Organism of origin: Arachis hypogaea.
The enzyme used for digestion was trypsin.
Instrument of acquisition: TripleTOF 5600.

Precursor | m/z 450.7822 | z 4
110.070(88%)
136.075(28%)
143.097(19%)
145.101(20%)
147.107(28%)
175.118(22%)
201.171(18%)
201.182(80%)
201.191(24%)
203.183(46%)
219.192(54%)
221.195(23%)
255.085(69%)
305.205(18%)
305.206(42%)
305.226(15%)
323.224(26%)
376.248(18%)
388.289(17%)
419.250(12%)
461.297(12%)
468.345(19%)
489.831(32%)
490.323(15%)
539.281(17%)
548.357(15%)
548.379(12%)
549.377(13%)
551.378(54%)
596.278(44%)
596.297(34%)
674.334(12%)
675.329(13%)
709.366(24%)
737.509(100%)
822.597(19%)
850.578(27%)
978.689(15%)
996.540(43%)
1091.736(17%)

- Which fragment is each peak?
  175.118 -> y1 +R; 596.278 -> y6; 709.366 -> y7 +I; 737.509 -> b1 +[iTRAQ8plex]-K[iTRAQ8plex]; 489.831 -> b3++ +IQ; 1091.736 -> b4 +I; 822.597 -> a2; 136.075 -> Y immonium

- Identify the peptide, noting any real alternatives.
  - [iTRAQ8plex]-K[iTRAQ8plex]IQIIGSYGGR (confidence 0.99)